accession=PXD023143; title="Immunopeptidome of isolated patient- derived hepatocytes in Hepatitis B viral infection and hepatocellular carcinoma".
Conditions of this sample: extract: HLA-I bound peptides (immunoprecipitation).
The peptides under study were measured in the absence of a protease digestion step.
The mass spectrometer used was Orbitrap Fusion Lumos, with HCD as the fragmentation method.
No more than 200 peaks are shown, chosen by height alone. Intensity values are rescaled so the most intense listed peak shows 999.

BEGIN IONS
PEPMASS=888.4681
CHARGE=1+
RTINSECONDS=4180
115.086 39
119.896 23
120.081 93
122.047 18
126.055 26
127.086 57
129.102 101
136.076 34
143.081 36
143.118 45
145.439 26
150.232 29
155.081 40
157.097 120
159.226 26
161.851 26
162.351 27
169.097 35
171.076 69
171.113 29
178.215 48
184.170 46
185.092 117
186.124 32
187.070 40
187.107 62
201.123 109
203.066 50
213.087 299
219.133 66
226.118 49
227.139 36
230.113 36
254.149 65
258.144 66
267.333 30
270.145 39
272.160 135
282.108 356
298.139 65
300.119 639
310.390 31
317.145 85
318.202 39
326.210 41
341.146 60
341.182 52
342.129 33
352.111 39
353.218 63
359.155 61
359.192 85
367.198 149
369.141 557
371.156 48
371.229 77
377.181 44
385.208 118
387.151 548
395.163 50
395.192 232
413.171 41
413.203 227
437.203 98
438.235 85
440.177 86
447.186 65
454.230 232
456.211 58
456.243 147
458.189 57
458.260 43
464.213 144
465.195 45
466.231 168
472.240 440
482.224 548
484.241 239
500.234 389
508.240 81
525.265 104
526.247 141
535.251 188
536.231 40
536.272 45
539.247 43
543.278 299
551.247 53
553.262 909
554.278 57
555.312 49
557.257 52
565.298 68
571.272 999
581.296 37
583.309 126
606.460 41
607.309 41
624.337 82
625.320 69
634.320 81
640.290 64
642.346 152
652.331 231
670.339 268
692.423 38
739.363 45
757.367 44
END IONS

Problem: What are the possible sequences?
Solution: SPDSLAVSL (near certain)

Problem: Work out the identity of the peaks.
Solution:
m/z 143.118: internal-AV-CO
m/z 157.097: a2
m/z 169.097: internal-VS-H2O
m/z 171.113: internal-AV
m/z 185.092: b2
m/z 187.107: internal-VS
m/z 201.123: y2-H2O
m/z 203.066: internal-DS
m/z 213.087: internal-PD
m/z 219.133: y2
m/z 254.149: internal-SLA-H2O
m/z 258.144: internal-AVS
m/z 272.160: internal-SLA
m/z 300.119: b3
m/z 318.202: y3
m/z 359.155: a4
m/z 369.141: b4-H2O
m/z 371.229: y4-H2O
m/z 387.151: b4
m/z 413.203: internal-PDSL
m/z 472.240: a5
m/z 482.224: b5-H2O
m/z 484.241: internal-PDSLA
m/z 500.234: b5
m/z 543.278: a6
m/z 553.262: b6-H2O
m/z 571.272: b6
m/z 583.309: internal-PDSLAV
m/z 642.346: a7
m/z 652.331: b7-H2O
m/z 670.339: b7
m/z 739.363: b8-H2O
m/z 757.367: b8

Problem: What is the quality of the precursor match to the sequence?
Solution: The calculated m/z equals 888.4673; accordingly, the error equals +0.9 ppm.

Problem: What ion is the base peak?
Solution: Ion: b6. m/z: 571.272. Corresponds to the first 6 residues (SPDSLA), charge 1+.

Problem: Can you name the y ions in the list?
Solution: y2 and y3.

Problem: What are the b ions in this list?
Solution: b2, b3, b4, b5, b6, b7 and b8.